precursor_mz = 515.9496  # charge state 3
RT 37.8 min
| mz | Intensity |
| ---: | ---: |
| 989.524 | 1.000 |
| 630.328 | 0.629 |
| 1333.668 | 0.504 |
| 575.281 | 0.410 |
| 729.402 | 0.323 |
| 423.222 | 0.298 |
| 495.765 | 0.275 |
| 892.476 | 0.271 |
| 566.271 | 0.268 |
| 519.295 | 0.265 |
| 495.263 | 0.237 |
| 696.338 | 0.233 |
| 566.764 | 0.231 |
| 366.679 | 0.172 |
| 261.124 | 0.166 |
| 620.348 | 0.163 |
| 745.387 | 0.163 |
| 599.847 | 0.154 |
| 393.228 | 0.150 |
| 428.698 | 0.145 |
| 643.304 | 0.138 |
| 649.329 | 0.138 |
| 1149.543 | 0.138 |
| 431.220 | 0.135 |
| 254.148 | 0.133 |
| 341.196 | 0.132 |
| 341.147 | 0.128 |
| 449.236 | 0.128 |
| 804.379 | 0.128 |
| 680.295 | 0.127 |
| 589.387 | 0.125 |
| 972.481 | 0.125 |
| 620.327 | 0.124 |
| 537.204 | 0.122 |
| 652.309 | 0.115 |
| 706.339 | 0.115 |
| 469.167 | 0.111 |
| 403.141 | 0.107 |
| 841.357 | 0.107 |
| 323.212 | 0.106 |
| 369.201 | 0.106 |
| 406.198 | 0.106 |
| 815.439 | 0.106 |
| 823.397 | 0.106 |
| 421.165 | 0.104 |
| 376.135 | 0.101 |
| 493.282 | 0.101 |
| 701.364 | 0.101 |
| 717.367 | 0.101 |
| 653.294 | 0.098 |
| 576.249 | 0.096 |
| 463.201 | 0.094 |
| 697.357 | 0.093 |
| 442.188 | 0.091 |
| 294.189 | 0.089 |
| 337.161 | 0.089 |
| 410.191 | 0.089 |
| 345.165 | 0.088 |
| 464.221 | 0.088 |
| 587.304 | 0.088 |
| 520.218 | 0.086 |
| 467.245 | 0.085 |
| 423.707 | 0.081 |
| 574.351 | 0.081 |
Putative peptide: IVALC(cam)PYVHAQFK (prob. 99%)
PTMs: carbamidomethylation on C5
Chemical formula: C73H112N18O17S
Cleavages seen: 7 of 12
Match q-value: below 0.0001
Precursor neutral mass: 1544.827 Da
Residues the ladder does not order: I1-V2, A3-L4, A10-K13
What each peak is:
internal HAQ 337.161
y4+ 493.282
y8++ 495.263
y8++ isotope 495.765
internal C(cam)PYV 520.218
y9-NH3++ 566.764
y9++ 575.281
y5+ 630.328
y6+ 729.402
y7+ 892.476
y8-NH3+ 972.481
y8+ 989.524
y9+ 1149.543
y11+ 1333.668

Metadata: Species of origin: Chryseobacterium nematophagum. The sample: material: culture supernatant (secreted proteins); genotype: wild type; time: overnight culture; extract: TCA precipitation. The digest was prepared with trypsin. Acquired on timsTOF HT.